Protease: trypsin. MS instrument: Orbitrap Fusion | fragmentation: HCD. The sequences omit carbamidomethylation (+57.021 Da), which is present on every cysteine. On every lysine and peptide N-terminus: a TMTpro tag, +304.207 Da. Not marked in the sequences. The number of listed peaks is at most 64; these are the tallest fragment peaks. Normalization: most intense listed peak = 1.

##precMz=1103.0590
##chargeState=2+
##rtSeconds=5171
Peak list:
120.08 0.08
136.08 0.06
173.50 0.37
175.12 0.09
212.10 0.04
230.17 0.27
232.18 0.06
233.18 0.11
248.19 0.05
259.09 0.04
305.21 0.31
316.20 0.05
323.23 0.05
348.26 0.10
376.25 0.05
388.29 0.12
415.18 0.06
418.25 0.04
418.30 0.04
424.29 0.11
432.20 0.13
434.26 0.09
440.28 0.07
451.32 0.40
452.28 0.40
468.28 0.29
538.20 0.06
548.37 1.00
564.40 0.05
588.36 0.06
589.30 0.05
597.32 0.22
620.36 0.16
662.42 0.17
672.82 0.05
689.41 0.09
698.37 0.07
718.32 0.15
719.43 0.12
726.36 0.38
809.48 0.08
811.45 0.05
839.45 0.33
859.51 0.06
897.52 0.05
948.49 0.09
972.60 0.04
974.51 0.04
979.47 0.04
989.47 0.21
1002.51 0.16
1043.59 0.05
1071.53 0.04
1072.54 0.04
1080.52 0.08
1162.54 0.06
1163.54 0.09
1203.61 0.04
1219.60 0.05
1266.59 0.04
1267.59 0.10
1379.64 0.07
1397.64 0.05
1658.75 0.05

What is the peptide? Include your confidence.
YEELYCFSFNPK
Confidence in the match: near certain

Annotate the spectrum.
451.32 y1 +K
548.37 y2 +P
662.42 y3 +N
809.48 y4 +F
1043.59 y6 +FS
1203.61 y7 +C
468.28 b1 +Y
597.32 b2 +E
726.36 b3 +E
839.45 b4 +L
1002.51 b5 +Y
1162.54 b6 +C
440.28 a1
698.37 a3
811.45 a4
974.51 a5
212.10 internal NP
259.09 internal EE
120.08 immonium F
136.08 immonium Y
305.21 tag ion

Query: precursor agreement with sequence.
m/z calculated: 1103.0627. Resulting error: -3.4 ppm.